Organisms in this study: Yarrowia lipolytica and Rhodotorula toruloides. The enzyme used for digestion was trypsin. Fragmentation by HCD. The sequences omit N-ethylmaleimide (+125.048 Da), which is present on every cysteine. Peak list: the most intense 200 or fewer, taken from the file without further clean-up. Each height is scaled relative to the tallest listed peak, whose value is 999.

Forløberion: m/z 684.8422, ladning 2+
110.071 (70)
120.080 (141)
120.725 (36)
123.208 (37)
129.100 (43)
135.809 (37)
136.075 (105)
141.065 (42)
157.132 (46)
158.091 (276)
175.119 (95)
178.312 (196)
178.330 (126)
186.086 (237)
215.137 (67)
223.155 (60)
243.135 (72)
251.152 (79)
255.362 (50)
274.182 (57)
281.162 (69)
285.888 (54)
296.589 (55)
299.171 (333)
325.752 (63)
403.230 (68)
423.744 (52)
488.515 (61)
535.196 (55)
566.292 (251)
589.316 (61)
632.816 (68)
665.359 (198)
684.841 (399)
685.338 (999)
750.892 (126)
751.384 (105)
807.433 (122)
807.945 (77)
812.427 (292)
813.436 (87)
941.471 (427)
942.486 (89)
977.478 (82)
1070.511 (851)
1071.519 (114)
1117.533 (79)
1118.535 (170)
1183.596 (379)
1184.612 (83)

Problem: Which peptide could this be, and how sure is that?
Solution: NALEEFVYEVR (99%)

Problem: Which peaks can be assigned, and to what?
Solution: 120.080: imm F; 136.075: imm Y; 158.091: a2; 175.119: y1; 186.086: b2; 215.137: int(LE-28); 243.135: int(LE); 281.162: b3-18; 299.171: b3; 403.230: y3; 566.292: y4; 665.359: y5; 684.841: parent^2; 812.427: y6; 813.436: y6 13C; 941.471: y7; 1070.511: y8; 1071.519: y8 13C; 1183.596: y9